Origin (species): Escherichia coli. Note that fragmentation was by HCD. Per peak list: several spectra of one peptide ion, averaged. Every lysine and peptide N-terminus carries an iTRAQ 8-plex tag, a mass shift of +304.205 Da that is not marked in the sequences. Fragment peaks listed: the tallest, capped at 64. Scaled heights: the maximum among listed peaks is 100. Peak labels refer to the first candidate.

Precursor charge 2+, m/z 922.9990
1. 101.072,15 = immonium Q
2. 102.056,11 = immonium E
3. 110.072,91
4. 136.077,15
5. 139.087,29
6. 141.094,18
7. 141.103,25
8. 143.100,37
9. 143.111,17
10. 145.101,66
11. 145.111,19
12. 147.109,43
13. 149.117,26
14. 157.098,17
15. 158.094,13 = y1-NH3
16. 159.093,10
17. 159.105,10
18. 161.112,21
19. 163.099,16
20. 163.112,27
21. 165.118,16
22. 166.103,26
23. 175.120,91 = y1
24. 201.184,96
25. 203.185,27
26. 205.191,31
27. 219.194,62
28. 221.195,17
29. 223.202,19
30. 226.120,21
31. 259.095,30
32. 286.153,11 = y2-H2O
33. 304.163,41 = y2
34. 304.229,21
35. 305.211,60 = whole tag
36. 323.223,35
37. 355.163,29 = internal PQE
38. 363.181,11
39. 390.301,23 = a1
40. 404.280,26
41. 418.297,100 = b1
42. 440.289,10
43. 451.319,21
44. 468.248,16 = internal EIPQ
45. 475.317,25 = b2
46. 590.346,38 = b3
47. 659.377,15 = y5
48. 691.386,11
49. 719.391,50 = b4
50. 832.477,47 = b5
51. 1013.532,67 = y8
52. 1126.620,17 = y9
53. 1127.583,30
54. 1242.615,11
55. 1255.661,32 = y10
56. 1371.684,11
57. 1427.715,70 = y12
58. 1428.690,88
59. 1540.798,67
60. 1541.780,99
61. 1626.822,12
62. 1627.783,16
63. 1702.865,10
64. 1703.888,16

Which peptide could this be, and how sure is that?
1. IGDEIPQEILEER 0.99

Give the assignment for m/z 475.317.
The annotation at m/z 475.317 is b2, which stands for the first 2 residues (IG), charge 1+.

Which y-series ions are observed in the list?
y1, y2, y5, y8, y9, y10 and y12.

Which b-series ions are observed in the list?
b1, b2, b3, b4 and b5.

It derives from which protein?
Threonine synthase (thrC, P00934), residues 63 to 75.